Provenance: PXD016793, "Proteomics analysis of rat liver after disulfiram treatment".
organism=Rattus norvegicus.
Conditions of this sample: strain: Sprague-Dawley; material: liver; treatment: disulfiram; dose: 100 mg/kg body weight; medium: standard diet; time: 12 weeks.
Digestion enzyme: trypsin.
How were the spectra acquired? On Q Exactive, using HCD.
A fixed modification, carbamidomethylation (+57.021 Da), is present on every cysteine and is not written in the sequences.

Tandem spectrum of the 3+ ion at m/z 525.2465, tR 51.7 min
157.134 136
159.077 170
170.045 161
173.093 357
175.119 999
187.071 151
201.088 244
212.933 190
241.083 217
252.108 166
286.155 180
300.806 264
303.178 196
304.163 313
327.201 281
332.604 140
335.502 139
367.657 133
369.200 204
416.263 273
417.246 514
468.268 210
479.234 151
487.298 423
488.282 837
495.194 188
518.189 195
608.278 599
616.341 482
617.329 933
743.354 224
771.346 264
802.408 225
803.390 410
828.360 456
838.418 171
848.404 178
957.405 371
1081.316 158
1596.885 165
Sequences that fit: {"IGGHGGEYGEEALQ[Deamidated]R": "80%"}
Peaks accounted for:
ion	m/z
internal GE-CO	159.077
internal EA-CO	173.093
y1	175.119
internal GE	187.071
internal EA	201.088
internal GGH	252.108
y2	304.163
y3	417.246
b6	479.234
y4	488.282
b7	608.278
y5	617.329
b8	771.346
y7	803.390
b9	828.360
b10	957.405